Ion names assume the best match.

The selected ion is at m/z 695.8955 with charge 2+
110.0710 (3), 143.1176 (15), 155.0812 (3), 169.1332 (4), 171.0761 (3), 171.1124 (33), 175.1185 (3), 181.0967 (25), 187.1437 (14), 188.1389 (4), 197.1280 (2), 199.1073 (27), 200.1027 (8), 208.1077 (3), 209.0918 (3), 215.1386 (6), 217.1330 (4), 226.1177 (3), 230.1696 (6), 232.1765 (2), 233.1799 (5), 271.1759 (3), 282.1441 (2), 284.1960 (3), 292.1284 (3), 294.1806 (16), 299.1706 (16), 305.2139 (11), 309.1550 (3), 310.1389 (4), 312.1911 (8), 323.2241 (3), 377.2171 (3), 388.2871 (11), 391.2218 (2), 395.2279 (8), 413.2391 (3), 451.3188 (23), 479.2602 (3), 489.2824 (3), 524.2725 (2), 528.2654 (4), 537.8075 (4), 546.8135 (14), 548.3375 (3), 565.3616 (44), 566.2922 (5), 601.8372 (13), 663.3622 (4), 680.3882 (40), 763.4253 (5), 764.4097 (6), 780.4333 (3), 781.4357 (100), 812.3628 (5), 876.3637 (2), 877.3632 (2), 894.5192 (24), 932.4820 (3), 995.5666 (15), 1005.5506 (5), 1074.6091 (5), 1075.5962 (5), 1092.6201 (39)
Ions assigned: y4 781.4357, y2 565.3616, y3 680.3882, y7 1092.6201, b2 171.1124, int PT 199.1073, int PT-H2O 181.0967, y5 894.5192, y1 451.3188, b3 299.1706, int PTI-H2O 294.1806, y6 995.5666, a2 143.1176, int TI-CO 187.1437, y7++ 546.8135, y8-H2O++ 601.8372, tag ion 305.2139, int PTI 312.1911, int AQ 200.1027, int TI 215.1386, y4-NH3 764.4097, y7-H2O 1074.6091, y4-H2O 763.4253, y7-NH3 1075.5962, int PTITD 528.2654, y3-NH3 663.3622, y7-H2O++ 537.8075, int PTIT 413.2391, y6-H2O++ 489.2824, y2-NH3 548.3375, a3 271.1759, b5-H2O 479.2602, int QP 226.1177, b3-NH3 282.1441, int TI-H2O 197.1280
Call: VAQPTITDNK[+304.2071] (confidence 99%)
Chemical formula: C54[13C]7H104N14[15N]2O20
Calculated monoisotopic mass: 1389.7788 Da
Error: -1.7 ppm
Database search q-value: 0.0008
Species: Homo sapiens
Neutral mass: 1389.776 Da
Residues whose order the peaks leave open: V1-A2

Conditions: The sample originates from Homo sapiens. enzyme=trypsin. Data were collected with HCD fragmentation on Orbitrap Exploris 480.